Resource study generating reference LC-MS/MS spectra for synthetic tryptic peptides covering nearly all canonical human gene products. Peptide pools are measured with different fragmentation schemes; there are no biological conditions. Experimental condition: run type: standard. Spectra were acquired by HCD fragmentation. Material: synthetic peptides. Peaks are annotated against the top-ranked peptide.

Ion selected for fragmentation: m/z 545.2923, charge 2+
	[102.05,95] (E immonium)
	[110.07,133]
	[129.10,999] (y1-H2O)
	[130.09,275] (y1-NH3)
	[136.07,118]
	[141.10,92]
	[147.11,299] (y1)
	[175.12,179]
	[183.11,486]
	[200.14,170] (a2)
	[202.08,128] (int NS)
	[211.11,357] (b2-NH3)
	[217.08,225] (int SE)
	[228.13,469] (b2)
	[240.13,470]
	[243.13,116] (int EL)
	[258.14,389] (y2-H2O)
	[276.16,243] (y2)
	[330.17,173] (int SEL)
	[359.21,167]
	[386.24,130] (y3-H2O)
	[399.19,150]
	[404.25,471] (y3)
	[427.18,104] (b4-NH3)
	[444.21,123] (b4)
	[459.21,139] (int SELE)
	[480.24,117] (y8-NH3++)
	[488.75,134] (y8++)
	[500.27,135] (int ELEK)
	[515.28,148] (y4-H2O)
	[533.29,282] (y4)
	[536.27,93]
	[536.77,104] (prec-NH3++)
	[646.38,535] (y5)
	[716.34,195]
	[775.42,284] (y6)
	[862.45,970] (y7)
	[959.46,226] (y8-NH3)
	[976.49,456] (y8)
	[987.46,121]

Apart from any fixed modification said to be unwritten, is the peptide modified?
None to report.

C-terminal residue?
Lysine, i.e. K.

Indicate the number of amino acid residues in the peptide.
9 residues long.

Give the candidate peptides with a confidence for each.
#1 LNSELEKEK - firm

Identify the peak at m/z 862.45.
That's y7 at m/z 862.45, in other words the last 7 residues (SELEKEK), charge 1+.

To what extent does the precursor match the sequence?
Error in ppm: -1.2 (calculated m/z 545.2930).

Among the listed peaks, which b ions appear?
b2 and b4.